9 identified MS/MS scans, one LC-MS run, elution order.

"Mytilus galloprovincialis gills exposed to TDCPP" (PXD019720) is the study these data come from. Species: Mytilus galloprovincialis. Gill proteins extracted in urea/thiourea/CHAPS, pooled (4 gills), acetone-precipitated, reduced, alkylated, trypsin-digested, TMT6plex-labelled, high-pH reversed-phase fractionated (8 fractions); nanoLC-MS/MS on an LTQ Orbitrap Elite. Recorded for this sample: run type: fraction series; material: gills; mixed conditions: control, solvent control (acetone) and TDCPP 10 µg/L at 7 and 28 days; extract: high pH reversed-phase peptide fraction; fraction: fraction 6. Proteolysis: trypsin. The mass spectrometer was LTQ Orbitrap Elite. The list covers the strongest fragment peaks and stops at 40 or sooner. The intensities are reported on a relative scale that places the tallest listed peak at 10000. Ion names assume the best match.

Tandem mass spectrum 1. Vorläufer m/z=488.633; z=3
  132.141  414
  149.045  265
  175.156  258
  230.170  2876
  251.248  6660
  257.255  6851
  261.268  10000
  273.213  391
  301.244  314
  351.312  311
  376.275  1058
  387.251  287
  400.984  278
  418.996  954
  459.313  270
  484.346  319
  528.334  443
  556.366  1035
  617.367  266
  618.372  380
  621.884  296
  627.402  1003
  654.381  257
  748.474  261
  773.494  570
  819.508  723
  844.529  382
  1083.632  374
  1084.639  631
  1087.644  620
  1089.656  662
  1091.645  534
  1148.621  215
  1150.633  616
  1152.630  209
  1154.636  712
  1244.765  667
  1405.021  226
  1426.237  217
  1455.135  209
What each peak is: 376.275 [y1 +K[+229.1629]] | 773.494 [b3 +[+229.1629]-AK[+229.1629]D] | 387.251 [b3²⁺] | 844.529 [b4 +A] | 459.313 [y2-CH4SO] | 556.366 [y3-CH4SO] | 627.402 [y4-CH4SO] | 273.213 [a1] | 230.170 [whole tag]
Best candidate: [+229.1629]-AK[+229.1629]DAPM[+15.9949]K[+229.1629] (prob. 90%)
Explained intensity: 18%
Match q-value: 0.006
Protein: Tektin (MGAL_10B039022, A0A8B6CY60)
Species: Mytilus galloprovincialis

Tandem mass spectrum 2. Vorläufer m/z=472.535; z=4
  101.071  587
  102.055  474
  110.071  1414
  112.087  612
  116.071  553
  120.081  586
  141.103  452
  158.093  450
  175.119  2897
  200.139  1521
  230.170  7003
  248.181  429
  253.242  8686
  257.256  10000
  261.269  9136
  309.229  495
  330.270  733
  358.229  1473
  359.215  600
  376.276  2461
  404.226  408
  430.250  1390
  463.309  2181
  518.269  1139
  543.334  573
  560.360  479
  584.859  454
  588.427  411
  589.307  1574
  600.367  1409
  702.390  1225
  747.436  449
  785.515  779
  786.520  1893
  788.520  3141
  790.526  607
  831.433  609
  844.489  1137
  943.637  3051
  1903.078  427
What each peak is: 175.119 [y1 +R] | 404.226 [y3 +TQ] | 518.269 [y4 +N] | 589.307 [y5 +A] | 702.390 [y6 +L] | 831.433 [y7 +E] | 359.215 [b1 +[+229.1629]-E] | 430.250 [b2 +A] | 543.334 [b3 +L] | 158.093 [y1-NH3] | 584.859 [b6-NH3²⁺] | 101.071 [imm Q] | 102.055 [imm E] | 112.087 [imm R-NH3] | 230.170 [whole tag]
Best candidate: [+229.1629]-EALRK[+229.1629]ELANTQR (prob. 99%)
Explained intensity: 27%
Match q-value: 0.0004
Protein: Rootletin (MGAL_10B030738, A0A8B6DTX0)
Species: Mytilus galloprovincialis

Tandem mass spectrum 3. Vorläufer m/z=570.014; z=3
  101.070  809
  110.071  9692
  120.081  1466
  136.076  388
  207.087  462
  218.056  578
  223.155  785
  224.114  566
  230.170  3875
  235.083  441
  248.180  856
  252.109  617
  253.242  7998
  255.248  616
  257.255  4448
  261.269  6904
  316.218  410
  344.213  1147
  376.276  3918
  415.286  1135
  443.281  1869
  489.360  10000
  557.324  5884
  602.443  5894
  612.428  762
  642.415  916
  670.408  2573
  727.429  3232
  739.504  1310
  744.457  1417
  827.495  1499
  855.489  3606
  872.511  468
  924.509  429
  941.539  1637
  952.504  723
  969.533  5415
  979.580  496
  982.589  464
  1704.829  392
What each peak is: 376.276 [y1 +K[+229.1629]] | 489.360 [y2 +L] | 602.443 [y3 +I] | 739.504 [y4 +H] | 344.213 [b1 +[+229.1629]-N] | 443.281 [b2 +V] | 557.324 [b3 +N] | 670.408 [b4 +L] | 727.429 [b5 +G] | 855.489 [b6 +Q] | 969.533 [b7 +N] | 952.504 [b7-NH3] | 316.218 [a1] | 415.286 [a2] | 642.415 [a4] | 827.495 [a6] | 941.539 [a7] | 224.114 [internal NH-CO] | 252.109 [internal NH] | 101.070 [imm Q] | 110.071 [imm H] | 230.170 [whole tag]
Best candidate: [+229.1629]-NVNLGQNHILK[+229.1629] (prob. 99%)
Explained intensity: 69%
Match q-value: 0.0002
Protein: Putative C1q domain containing protein MgC1q11 (MgC1q11, F0V448)
Species: Mytilus galloprovincialis

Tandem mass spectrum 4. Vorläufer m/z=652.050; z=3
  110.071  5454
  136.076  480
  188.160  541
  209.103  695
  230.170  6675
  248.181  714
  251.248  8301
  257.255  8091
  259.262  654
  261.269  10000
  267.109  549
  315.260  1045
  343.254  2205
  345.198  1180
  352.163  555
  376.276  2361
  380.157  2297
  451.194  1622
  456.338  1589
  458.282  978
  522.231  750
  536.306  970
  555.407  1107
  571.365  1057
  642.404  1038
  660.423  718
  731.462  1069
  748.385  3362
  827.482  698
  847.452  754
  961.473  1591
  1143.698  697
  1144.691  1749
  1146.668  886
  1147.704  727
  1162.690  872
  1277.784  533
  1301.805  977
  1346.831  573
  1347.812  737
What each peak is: 376.276 [y1 +K[+229.1629]] | 660.423 [y8²⁺] | 380.157 [b3 +[+42.0106]-AEH] | 451.194 [b4 +A] | 522.231 [b5 +A] | 352.163 [a3] | 110.071 [imm H] | 230.170 [whole tag]
Best candidate: [+42.0106]-AEHAAISSADILK[+229.1629]K[+229.1629] (prob. 90%)
Explained intensity: 27%
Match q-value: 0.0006
Protein: Stalled ribosome sensor GCN1-like N-terminal domain-containing protein (MGAL_10B058950, A0A8B6DES8)
Species: Mytilus galloprovincialis
Likely also present: [+229.1629]-DLLAANVK[+229.1629]/2 at m/z 651.41, with 458.282 [b2] | 571.365 [b3] | 642.404 [b4] | 731.462 [y5] | 827.482 [b6]

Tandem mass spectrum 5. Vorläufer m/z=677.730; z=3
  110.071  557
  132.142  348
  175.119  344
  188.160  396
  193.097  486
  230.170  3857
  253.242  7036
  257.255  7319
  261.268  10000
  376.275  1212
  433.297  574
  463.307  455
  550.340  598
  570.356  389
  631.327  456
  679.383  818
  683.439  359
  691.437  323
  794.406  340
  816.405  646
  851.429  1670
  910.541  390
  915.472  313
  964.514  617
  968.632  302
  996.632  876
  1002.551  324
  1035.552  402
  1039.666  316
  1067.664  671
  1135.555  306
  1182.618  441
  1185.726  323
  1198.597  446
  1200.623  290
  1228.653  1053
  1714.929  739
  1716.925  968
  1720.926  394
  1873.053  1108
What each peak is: 376.275 [y1 +K[+229.1629]] | 463.307 [y2 +S] | 550.340 [y3 +S] | 679.383 [y4 +E] | 794.406 [y5 +D] | 851.429 [y6 +G] | 964.514 [y7 +I] | 1035.552 [y8 +A] | 1182.618 [y9 +F] | 996.632 [b4] | 1067.664 [b5 +A] | 968.632 [a4] | 1039.666 [a5] | 230.170 [whole tag]
Best candidate: [+229.1629]-YK[+229.1629]VFAIGDESSK[+229.1629] (prob. 99%)
Explained intensity: 26%
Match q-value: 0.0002

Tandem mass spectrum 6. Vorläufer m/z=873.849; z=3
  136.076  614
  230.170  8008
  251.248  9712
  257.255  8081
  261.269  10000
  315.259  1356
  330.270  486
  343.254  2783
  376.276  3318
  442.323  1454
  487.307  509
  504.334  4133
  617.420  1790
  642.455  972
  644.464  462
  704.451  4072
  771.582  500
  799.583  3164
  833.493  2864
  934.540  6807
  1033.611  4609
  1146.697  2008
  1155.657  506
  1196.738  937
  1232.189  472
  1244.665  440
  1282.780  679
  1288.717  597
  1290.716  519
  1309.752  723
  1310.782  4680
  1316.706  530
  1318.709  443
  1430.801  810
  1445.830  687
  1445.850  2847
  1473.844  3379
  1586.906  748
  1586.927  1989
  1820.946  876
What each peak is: 376.276 [y1 +K[+229.1629]] | 504.334 [y2 +Q] | 617.420 [y3 +I] | 704.451 [y4 +S] | 833.493 [y5 +E] | 934.540 [y6 +T] | 1033.611 [y7 +V] | 1146.697 [y8 +L] | 1309.752 [y9 +Y] | 1820.946 [y14] | 343.254 [b1 +[+229.1629]-L] | 442.323 [b2 +V] | 799.583 [b3 +K[+229.1629]] | 1196.738 [b7] | 1310.782 [b8 +N] | 1473.844 [b9 +Y] | 1586.927 [b10 +L] | 487.307 [y2-NH3] | 315.259 [a1] | 771.582 [a3] | 1282.780 [a8] | 1445.850 [a9] | 136.076 [imm Y] | 230.170 [whole tag]
Best candidate: [+229.1629]-LVK[+229.1629]PGNENYLVTESIQK[+229.1629] (prob. 99%)
Explained intensity: 64%
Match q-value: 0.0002
Protein: Peptidase M24 domain-containing protein (MGAL_10B088931, A0A8B6DFV3)
Species: Mytilus galloprovincialis

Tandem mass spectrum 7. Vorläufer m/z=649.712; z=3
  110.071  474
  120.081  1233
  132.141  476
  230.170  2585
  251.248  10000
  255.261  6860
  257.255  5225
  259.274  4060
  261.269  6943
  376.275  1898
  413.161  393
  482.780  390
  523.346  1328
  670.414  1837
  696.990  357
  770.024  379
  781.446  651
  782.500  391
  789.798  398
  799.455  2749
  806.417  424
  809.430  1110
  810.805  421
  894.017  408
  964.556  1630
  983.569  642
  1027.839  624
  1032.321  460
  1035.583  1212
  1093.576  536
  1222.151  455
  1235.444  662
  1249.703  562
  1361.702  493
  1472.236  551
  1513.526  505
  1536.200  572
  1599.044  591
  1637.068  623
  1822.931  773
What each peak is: 376.275 [y1 +K[+229.1629]] | 523.346 [y2 +F] | 670.414 [y3 +F] | 799.455 [y4 +E] | 983.569 [y6 +AI] | 964.556 [b4] | 482.780 [b4²⁺] | 1035.583 [b5 +A] | 781.446 [y4-H2O] | 120.081 [imm F] | 230.170 [whole tag]
Best candidate: [+229.1629]-K[+229.1629]FDDAIEFFK[+229.1629] (prob. 99%)
Explained intensity: 26%
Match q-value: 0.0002
Protein: Uncharacterized protein (MGAL_10B053203, A0A8B6FKL3)
Species: Mytilus galloprovincialis

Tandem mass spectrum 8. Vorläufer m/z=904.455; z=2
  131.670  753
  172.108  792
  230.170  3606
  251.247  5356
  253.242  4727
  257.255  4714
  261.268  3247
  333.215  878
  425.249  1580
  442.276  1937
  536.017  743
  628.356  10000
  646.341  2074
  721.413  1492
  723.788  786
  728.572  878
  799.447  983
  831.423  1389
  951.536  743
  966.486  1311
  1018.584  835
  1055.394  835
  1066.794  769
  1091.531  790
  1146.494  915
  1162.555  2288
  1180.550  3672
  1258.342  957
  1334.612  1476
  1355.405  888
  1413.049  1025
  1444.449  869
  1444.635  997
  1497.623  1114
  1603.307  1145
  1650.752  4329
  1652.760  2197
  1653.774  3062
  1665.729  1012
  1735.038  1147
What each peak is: 442.276 [y4] | 628.356 [y5 +W] | 1091.531 [y10] | 1162.555 [y11 +A] | 1334.612 [y13 +GD] | 646.341 [b4] | 831.423 [b7 +AGG] | 1180.550 [b10 +YAD] | 425.249 [y4-NH3] | 333.215 [a1] | 230.170 [whole tag]
Best candidate: [+229.1629]-MLGDAGGYADWPIGR (prob. 90%)
Explained intensity: 38%
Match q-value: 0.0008
Protein: Arginine kinase (MGAL_10B039074, A0A8B6G3L2)
Species: Mytilus galloprovincialis

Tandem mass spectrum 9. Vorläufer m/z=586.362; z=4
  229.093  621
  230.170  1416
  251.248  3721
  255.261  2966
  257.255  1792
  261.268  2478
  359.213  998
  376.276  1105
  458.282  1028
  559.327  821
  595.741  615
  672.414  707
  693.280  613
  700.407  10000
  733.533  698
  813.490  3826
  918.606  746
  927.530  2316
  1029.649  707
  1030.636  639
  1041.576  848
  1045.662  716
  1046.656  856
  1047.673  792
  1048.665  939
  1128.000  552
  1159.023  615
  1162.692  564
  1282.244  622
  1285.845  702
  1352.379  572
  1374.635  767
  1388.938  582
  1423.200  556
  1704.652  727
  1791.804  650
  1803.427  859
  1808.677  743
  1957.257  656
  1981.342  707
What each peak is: 376.276 [y1 +K[+229.1629]] | 733.533 [y2 +K[+229.1629]] | 359.213 [b1 +[+229.1629]-E] | 458.282 [b2 +V] | 700.407 [b4 +EI] | 813.490 [b5 +I] | 927.530 [b6 +N] | 1041.576 [b7 +N] | 559.327 [a3] | 672.414 [a4] | 229.093 [internal NN] | 230.170 [whole tag]
Best candidate: [+229.1629]-EVEIINNVQDLLK[+229.1629]K[+229.1629] (prob. 99%)
Explained intensity: 47%
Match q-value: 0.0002
Protein: Tektin (MGAL_10B089700, A0A8B6FPY5)
Species: Mytilus galloprovincialis